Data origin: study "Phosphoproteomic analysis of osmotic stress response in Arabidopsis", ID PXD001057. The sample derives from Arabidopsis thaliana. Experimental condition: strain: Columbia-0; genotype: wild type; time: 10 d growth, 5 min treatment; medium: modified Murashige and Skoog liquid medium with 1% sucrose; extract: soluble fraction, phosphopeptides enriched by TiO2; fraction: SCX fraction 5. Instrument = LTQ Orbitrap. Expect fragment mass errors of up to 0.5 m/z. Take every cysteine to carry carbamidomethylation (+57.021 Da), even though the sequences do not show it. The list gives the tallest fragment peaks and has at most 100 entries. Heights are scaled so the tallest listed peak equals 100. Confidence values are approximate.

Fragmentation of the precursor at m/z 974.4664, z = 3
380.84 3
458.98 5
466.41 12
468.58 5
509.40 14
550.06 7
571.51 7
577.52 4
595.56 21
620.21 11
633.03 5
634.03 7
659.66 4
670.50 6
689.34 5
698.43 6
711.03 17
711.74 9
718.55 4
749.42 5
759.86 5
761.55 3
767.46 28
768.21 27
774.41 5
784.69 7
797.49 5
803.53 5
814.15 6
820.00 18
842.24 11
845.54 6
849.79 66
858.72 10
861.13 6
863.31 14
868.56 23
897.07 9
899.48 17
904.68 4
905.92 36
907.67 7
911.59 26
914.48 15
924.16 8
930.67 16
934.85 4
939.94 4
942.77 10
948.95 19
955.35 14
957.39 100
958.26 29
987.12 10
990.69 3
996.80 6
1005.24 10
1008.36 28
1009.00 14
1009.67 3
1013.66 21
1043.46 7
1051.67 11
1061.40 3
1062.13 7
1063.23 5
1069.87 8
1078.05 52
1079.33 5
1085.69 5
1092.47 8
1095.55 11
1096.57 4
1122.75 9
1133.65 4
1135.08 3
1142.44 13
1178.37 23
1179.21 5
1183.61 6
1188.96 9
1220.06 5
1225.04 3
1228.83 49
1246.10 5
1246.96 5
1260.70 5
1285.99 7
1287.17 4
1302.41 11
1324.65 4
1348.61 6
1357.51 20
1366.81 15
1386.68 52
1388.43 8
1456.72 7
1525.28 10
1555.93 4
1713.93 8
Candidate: [Acetyl]-M[Oxidation]EFTAEQLSQYN[Deamidated]GTDESKPIYVAIK
How sure: 95%
Could also be: none in contention
Mods: acetylation on the N-terminus, oxidation on M1 and deamidation on N12
Precursor error: +2.9 ppm
Explained intensity: 46%
Protein match: Probable steroid-binding protein 3 (MP3, Q9SK39)
What each peak is:
- y7, 803.53
- y13²⁺, 711.03
- y15²⁺, 849.79
- y17²⁺, 957.39
- y19²⁺, 1078.05
- y21²⁺, 1178.37
- y22²⁺, 1228.83
- y23²⁺, 1302.41
- y23³⁺, 868.56
- y24²⁺, 1366.81
- y24³⁺, 911.59
- b6, 767.46
- b8, 1008.36
- b9, 1095.55
- b11, 1386.68
- b24²⁺, 1388.43
- y18-H2O²⁺, 1005.24
- b5-H2O, 620.21
- b6-H2O, 749.42
- b17-H2O²⁺, 987.12
- b3 or y8²⁺, 466.41
- b9 M+1, 1096.57